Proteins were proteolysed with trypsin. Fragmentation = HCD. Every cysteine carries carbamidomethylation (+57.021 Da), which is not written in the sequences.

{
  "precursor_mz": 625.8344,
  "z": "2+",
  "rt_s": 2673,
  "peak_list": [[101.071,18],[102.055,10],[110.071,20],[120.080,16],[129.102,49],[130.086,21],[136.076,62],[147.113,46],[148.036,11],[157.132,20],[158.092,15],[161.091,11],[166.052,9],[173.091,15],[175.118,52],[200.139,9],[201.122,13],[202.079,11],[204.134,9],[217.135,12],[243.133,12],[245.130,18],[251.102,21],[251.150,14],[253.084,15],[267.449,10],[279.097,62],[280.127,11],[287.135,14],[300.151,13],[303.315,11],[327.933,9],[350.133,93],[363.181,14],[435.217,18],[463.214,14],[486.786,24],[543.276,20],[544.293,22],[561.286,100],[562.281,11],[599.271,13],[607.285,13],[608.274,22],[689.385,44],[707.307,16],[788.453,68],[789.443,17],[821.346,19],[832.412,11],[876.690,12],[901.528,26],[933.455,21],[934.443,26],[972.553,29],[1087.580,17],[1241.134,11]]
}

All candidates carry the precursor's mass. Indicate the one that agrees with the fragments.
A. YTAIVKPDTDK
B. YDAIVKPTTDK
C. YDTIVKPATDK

The answer is B. b and y ion matches: 4 for A, 13 for B and 6 for C.

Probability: 0.99
Explained peaks: 147.113 (y1); 363.181 (y3); 561.286 (y5); 689.385 (y6); 788.453 (y7); 901.528 (y8); 972.553 (y9); 486.786 (y9^2+); 1087.580 (y10); 544.293 (y10^2+); 279.097 (b2); 350.133 (b3); 463.214 (b4); 562.281 (b5); 129.102 (y1-H2O); 130.086 (y1-NH3); 543.276 (y5-H2O); 251.102 (a2); 300.151 (int DAI); 136.076 (Y immonium)